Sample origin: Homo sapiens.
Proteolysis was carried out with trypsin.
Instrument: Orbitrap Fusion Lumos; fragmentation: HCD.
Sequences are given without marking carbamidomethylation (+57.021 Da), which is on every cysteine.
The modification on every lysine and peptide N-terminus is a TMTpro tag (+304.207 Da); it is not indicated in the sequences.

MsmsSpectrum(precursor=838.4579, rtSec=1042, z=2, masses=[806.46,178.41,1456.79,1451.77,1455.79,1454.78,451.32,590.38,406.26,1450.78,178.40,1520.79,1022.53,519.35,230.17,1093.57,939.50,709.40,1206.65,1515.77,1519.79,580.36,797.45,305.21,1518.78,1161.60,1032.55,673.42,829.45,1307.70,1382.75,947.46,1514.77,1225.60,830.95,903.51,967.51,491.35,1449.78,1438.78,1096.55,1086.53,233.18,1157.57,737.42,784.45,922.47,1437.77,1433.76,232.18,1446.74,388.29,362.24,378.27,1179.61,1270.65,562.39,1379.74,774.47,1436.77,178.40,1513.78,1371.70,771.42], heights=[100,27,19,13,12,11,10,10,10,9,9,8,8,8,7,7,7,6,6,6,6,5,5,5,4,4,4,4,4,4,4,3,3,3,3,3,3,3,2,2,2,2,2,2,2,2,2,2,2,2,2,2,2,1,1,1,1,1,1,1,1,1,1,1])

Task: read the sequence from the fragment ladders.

In neutral form, the 2+ precursor at m/z 838.4579 has a mass of 1674.901 Da.

y series from the C-terminal end, starting value H2O + H+ (19.018):
y1 451.32: +432.30 = K(+304.21)
y2 580.36: +129.04 = E
y3 709.40: +129.04 = E
y5 939.50: +230.10 = a mass that would fit E + T, or M + V
y6 1086.53: +147.03 = M(+15.99)
y7 1157.57: +71.04 = A
y8 1270.65: +113.08 = L/I
Subtract the last y ion from the whole peptide (MH+): 405.26 = T with the terminal +304.21

Stepping through the b ions from the N-terminus, beginning from a proton (1.007):
b1 406.26: +405.25 = T with the terminal +304.21
b2 519.35: +113.09 = L/I
b3 590.38: +71.03 = A
b4 737.42: +147.04 = M(+15.99)
b6 967.51: +230.09 = a mass that would fit E + T, or M + V
b7 1096.55: +129.04 = E
b8 1225.60: +129.05 = E
Last b ion to whole peptide (MH+, less water): 432.30 = K(+304.21)

The steps fix TLAM(ox)[230.09 Da]EEK, where a mass stands for residues that they leave open. Any L could be I.

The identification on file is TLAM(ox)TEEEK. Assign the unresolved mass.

230.09 = TE (calculated 230.090)
Whole peptide: calculated 1674.900 Da, measured 1674.901.

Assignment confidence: firm, 99%
Peak assignments:
305.21 tag ion
378.27 a1
406.26 b1
451.32 y1
491.35 a2
519.35 b2
562.39 a3
580.36 y2
590.38 b3
673.42 b4-CH4SO
709.40 y3
737.42 b4
774.47 b5-CH4SO
806.46 prec-CH4SO²⁺
829.45 prec-H2O²⁺
903.51 b6-CH4SO
922.47 y5-NH3
939.50 y5
967.51 b6
1022.53 y6-CH4SO
1032.55 b7-CH4SO
1086.53 y6
1093.57 y7-CH4SO
1096.55 b7
1157.57 y7
1161.60 b8-CH4SO
1206.65 y8-CH4SO
1225.60 b8
1270.65 y8